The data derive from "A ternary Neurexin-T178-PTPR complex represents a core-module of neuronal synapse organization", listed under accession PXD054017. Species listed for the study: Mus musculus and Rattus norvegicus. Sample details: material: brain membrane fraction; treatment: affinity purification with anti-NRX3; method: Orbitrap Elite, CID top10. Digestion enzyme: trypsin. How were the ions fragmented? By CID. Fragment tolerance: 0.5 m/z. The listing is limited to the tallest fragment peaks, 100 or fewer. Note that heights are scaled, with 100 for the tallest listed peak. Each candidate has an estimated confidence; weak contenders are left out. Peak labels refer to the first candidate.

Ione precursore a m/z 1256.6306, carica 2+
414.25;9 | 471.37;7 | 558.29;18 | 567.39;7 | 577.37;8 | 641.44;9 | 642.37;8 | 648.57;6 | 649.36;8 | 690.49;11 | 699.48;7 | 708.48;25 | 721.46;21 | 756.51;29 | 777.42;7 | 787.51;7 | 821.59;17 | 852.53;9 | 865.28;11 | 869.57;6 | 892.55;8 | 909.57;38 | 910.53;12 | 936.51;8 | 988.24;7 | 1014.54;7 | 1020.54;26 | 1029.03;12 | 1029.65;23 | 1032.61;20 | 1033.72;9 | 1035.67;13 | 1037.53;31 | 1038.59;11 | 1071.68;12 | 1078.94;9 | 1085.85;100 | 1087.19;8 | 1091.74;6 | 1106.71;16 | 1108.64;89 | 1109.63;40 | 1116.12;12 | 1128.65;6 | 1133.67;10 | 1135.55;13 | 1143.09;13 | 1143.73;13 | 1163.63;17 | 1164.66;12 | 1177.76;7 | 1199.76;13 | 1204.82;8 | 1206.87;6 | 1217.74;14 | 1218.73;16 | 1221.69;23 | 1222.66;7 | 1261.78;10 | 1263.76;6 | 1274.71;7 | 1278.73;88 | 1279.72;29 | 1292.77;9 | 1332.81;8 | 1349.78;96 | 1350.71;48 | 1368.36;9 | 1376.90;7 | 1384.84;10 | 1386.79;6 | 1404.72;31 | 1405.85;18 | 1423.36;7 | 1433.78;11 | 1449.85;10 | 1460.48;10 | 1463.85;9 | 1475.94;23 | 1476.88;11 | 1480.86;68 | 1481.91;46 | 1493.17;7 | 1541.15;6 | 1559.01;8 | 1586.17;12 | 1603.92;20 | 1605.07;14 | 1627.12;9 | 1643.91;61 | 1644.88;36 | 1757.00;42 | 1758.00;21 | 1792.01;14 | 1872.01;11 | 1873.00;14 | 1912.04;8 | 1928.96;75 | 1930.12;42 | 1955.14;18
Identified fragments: 471.37 y4, 558.29 y5 +S, 721.46 y6 +Y, 909.57 y8 +GM, 1037.53 y9 +Q, 1108.64 y10 +A, 1221.69 y11 +L, 1278.73 y12 +G, 1349.78 y13 +A, 1480.86 y14 +M, 1643.91 y15 +Y, 1757.00 y16 +L, 1872.01 y17 +D, 936.51 y17²⁺, 1928.96 y18 +G, 1029.03 y19²⁺ +K, 1085.85 y20²⁺ +L, 1143.09 y21²⁺ +D, 1199.76 y22²⁺ +L, 641.44 b6, 756.51 b7 +D, 869.57 b8 +L, 1032.61 b9 +Y, 1163.63 b10 +M, 1404.72 b13 +AGL, 1475.94 b14 +A, 1603.92 b15 +Q, 1792.01 b17 +GM, 1955.14 b18 +Y, 892.55 y8-NH3, 1020.54 y9-NH3, 1091.74 y10-NH3, 1204.82 y11-NH3, 1332.81 y13-NH3, 1912.04 y18-NH3, 567.39 b5-NH3, 1014.54 b9-H2O, 1217.74 b11-NH3, 1274.71 b12-NH3, 1386.79 b13-H2O, 1263.76 a12, 1376.90 a13, 852.53 y7 or b8-NH3, 910.53 y8+i, 1033.72 b9+i, 1038.59 y9+i, 1109.63 y10+i, 1164.66 b10+i, 1222.66 y11+i, 1279.72 y12+i, 1350.71 y13+i, 1405.85 b13+i, 1476.88 b14+i, 1481.91 y14+i, 1605.07 b15+i, 1644.88 y15+i, 1758.00 y16+i, 1873.00 y17+i, 1930.12 y18+i
Putative peptide: NLDLKGDLYMAGLAQGMYSNLPK - 0.99
Modifications: none
Elemental formula: C111H178N28O34S2
Calculated mass: 2511.2502 Da
Precursor error: -1.4 ppm
Share of listed intensity explained: 78%
Backbone bonds with an ion: 18 of 22
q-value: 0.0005
Observed mass: 2511.247 Da